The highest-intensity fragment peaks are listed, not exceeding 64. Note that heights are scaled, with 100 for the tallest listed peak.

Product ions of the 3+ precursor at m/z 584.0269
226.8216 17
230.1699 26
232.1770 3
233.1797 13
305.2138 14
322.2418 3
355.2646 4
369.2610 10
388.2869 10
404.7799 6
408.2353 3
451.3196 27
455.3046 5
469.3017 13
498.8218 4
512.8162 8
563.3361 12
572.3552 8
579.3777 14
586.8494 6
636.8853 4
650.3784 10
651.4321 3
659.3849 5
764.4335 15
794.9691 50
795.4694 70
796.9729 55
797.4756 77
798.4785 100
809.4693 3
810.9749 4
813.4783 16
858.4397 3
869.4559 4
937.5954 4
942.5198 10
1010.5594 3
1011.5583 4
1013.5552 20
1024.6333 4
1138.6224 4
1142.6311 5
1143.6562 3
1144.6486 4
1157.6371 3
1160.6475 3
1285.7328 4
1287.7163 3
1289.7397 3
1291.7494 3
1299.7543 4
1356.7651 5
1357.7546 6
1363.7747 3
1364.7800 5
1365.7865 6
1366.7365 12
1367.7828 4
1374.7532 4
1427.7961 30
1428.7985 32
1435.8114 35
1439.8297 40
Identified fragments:
m/z 451.3196: y1
m/z 579.3777: y2
m/z 813.4783: y4
m/z 942.5198: y5
m/z 1013.5552: y6
m/z 369.2610: b1^2+
m/z 404.7799: b2^2+
m/z 937.5954: b3
m/z 469.3017: b3^2+
m/z 1024.6333: b4
m/z 512.8162: b4^2+
m/z 1299.7543: b6
m/z 650.3784: b6^2+
m/z 795.4694: y4-H2O
m/z 305.2138: whole tag
Candidates, best first:
* [+304.2071]-K[+304.2071]AESFQK[+304.2071] (prob. 99%)
Elemental formula: C61[13C]21H135N13[15N]6O21
Precursor mass error: -1.0 ppm
Explained intensity: 26%
Protein match: Uncharacterized protein (Bd3776, Q6MGY9)
Protein's organism: Bdellovibrio bacteriovorus
Neutral mass: 1749.059 Da
Residues the ladder does not order: none

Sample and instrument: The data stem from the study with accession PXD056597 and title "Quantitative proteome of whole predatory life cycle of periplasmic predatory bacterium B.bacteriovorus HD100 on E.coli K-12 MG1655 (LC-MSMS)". Origin (species): Bdellovibrio bacteriovorus HD100. Conditions of this sample: strain: HD100 and K-12 MG1655; material: cell pellet; genotype: wild type; medium: Ca/HEPES buffer. Enzymatic digestion was performed using trypsin. What were the spectra measured on? Orbitrap Fusion Lumos.